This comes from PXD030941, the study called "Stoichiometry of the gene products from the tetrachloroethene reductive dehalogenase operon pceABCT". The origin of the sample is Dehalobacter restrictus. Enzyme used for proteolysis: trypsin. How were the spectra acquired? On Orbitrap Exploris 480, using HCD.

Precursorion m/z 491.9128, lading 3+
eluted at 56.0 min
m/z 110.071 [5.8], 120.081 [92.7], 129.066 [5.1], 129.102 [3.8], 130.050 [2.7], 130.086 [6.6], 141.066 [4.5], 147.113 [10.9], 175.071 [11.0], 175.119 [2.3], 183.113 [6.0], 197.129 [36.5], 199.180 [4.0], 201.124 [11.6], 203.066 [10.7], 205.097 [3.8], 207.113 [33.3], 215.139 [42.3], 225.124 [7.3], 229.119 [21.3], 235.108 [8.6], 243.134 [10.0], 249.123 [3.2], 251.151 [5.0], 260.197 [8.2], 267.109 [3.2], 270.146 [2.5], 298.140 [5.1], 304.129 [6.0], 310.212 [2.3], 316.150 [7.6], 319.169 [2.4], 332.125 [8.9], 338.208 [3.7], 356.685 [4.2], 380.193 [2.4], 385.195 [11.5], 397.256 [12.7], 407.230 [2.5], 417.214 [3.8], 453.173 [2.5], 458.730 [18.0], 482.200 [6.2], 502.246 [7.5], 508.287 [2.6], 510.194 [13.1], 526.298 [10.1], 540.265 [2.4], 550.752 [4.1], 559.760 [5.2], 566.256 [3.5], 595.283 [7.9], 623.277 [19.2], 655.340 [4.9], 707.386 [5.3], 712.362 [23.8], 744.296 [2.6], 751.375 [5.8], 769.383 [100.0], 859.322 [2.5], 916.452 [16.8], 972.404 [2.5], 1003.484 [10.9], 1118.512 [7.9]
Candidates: {"ELLDSFGGEEHLK": "firm, 99%"}
Precursor error: +1.3 ppm
Protein match: DNA repair protein RecN (recN, A0A857DGH3)
Protein positions: 144-156
Protein's organism: Dehalobacter restrictus
Measured neutral mass: 1472.717 Da
Order not shown by the fragments: E1-L2
Ions assigned: y(1) at 147.11; y(2) at 260.20; y(3) at 397.26; y(4) at 526.30; y(5) at 655.34; y(6) at 712.36; y(6)++ at 356.69; y(7) at 769.38; y(7)++ at 385.20; y(8) at 916.45; y(8)++ at 458.73; y(9) at 1003.48; y(9)++ at 502.25; y(10) at 1118.51; y(10)++ at 559.76; b(2) at 243.13; y(1)-H2O at 129.10; y(1)-NH3 at 130.09; y(4)-H2O at 508.29; y(5)-H2O++ at 319.17; y(7)-H2O at 751.38; y(10)-H2O++ at 550.75; b(2)-H2O at 225.12; b(3)-H2O at 338.21; b(5)-H2O at 540.27; a(2) at 215.14; internal DS-CO at 175.07; internal LD-CO at 201.12; internal DS at 203.07; internal FG at 205.10; internal SF-CO at 207.11; internal LD at 229.12; internal SF at 235.11; internal HL at 251.15; internal EH at 267.11; internal LDS-H2O at 298.14; internal LDS at 316.15; internal EHL at 380.19; internal GEEH at 453.17; Imm-H at 110.07; Imm-F at 120.08